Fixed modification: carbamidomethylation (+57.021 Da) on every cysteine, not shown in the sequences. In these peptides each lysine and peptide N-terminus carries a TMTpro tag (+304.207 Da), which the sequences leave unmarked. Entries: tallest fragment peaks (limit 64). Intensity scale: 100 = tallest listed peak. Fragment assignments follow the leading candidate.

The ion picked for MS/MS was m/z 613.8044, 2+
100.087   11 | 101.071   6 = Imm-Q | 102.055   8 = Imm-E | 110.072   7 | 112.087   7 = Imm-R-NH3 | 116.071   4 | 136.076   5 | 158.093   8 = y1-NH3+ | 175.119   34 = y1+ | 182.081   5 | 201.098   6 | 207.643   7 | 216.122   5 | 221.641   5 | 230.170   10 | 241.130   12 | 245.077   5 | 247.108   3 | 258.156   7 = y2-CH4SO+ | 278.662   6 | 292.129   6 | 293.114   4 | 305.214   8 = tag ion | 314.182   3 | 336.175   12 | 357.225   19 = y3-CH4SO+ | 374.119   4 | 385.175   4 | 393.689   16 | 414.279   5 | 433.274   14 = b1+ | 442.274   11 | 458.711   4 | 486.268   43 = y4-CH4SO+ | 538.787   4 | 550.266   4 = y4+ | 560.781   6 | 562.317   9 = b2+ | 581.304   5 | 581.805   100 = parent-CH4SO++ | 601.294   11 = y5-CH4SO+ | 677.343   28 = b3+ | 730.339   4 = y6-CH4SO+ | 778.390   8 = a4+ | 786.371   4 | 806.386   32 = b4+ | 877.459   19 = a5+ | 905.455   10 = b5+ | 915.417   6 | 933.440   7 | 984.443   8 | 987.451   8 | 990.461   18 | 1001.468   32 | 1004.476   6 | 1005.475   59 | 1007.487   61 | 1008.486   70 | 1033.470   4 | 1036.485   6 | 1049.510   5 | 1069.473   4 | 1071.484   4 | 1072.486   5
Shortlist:
1. QEDEVM(+15.99)R	99%
Elemental formula: C43[13C]7H84N12[15N]2O19S
Calculated monoisotopic mass: 1225.5933 Da
Bond coverage: 6 of 6
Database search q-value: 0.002
From protein: Actin-related protein 2/3 complex subunit 3 (ARPC3, O15145)
Protein positions: 124-130
Species: Homo sapiens
Residues the ladder does not order: none

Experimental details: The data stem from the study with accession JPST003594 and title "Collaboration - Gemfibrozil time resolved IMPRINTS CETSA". Biological source: Homo sapiens. Time-resolved IMPRINTS-CETSA (thermal shift proteomics) study of PC3 prostate cancer cells treated with 1 mM gemfibrozil, to find proteins whose thermal stability changes over time after treatment. DMSO control and four treatment times (30 min, 2 h, 6 h, 12 h) in three biological replicates were TMT16-multiplexed per heating temperature and fractionated before LC-MS. The sample: strain: PC3; fraction: 12. The digesting enzyme was trypsin. Spectra from Q Exactive, fragmentation method HCD.